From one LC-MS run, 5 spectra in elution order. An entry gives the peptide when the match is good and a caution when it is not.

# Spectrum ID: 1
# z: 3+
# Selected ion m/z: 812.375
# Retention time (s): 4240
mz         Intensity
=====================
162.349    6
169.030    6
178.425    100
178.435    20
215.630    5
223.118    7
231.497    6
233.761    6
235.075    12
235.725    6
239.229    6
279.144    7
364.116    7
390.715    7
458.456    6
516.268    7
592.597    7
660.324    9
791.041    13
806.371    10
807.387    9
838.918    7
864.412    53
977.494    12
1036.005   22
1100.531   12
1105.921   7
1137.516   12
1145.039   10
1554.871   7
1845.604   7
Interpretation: M(+15.99)SESGFKLLC(+57.02)QC(+57.02)LGFGSGHFR picked at isotope +1 - 90%
Precursor neutral mass: 2434.103 Da (M+1 peak)
Residues whose order the peaks leave open: M1-S2, S4-Q11, G16-S17, G18-R21
Peak annotations: y4 (516.268), y6 (660.324), y7 (807.387), y8 (864.412), y9 (977.494), y10 (1137.516), y18²⁺ (1036.005), y19²⁺ (1100.531), b2 (235.075), b3 (364.116), precursor-NH3³⁺ (806.371)

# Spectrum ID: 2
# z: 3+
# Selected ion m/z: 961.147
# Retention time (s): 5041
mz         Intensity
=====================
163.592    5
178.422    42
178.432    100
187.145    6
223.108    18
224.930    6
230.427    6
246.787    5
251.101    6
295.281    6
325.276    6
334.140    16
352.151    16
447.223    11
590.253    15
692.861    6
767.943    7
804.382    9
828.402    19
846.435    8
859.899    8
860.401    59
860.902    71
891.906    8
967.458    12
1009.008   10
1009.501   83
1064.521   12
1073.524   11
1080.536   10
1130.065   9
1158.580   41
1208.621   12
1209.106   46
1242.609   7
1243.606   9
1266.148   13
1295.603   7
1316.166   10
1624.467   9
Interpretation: SYTITGLQPGTDYKIYLYTLN(+0.98)DNAR - 60%; else SYTITGLQPGTDYKIYLYTLNDN(+0.98)AR - 35%
Precursor neutral mass: 2880.419 Da
Peak annotations, assuming the first: y5 (590.253), y7 (804.382), y8 (967.458), y9 (1080.536), y10 (1243.606), y17²⁺ (1009.501), y18²⁺ (1073.524), y19²⁺ (1130.065), y20²⁺ (1158.580), y21²⁺ (1209.106), y23²⁺ (1316.166), b2 (251.101), b3 (352.151), y18-H2O²⁺ (1064.521), b3-H2O (334.140), b4-H2O (447.223), b8-H2O (846.435), a2 (223.108)

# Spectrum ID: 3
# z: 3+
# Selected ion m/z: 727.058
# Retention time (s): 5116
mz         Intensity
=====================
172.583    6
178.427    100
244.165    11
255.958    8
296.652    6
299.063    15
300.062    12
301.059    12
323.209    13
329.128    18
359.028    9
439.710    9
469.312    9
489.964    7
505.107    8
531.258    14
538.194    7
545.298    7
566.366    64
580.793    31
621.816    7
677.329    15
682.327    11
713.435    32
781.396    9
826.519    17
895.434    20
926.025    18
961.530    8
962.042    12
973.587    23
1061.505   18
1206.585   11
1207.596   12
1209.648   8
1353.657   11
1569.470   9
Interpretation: C(+57.02)PAPELLGGPS(+27.99)VFLFPPKPK - 85%
Precursor neutral mass: 2178.152 Da
Residues whose order the peaks leave open: C1-A3, P4-L7, P10-V12, P17-K18, P19-K20
Peak annotations: y2 (244.165), y4 (469.312), y5 (566.366), y6 (713.435), y7 (826.519), y8 (973.587), y17²⁺ (926.025), b3 (329.128), b7 (781.396), b9 (895.434), b12 (1206.585), b13 (1353.657), internal PPK (323.209), b12 iso1 (1207.596)

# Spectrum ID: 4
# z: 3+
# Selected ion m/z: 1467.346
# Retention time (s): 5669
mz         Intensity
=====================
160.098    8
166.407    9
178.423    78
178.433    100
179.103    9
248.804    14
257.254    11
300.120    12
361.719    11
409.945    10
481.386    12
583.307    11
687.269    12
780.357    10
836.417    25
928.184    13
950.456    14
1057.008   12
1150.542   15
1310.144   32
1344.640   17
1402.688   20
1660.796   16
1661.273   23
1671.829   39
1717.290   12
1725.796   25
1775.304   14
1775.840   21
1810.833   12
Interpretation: GFYPSDIAVEWESN(+0.98)GQPENNYKTTPPVLDSDGSFFLYSK - 55%
Precursor neutral mass: 4399.016 Da
Peak annotations: y10 (1150.542), y15 (1671.829), y15²⁺ (836.417), y23²⁺ (1310.144), y25²⁺ (1402.688), y29²⁺ (1661.273), y30²⁺ (1725.796), y31²⁺ (1775.304), y32²⁺ (1810.833), b7 (780.357), b9 (950.456), y30-NH3²⁺ (1717.290), internal PSD (300.120), internal PSDIAV (583.307)

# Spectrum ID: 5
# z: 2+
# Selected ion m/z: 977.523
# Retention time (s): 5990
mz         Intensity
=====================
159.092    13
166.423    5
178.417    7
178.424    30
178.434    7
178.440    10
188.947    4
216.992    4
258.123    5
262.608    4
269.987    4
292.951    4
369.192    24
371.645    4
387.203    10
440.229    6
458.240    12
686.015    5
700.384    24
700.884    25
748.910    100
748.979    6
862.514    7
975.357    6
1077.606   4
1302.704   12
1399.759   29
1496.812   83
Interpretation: VTWAPPPS(+27.99)IDLTNFLVR - 35%
Precursor neutral mass: 1953.031 Da
Peak annotations: y7 (862.514), y11 (1302.704), y12 (1399.759), y12²⁺ (700.384), y13 (1496.812), y13²⁺ (748.910), b3 (387.203), b4 (458.240), b3-H2O (369.192), b4-H2O (440.229), internal WA (258.123), imm(W) (159.092), y12²⁺ iso1 (700.884)

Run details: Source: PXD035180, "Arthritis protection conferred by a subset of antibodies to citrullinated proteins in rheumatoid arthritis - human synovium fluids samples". The sample was obtained from Homo sapiens. Experimental condition: material: synovial fluid, immunoprecipitated; clinical group: rheumatoid arthritis. The peptides come from proteins digested with trypsin. Mass spectrometer: Orbitrap Fusion Lumos. Fragmentation method: HCD.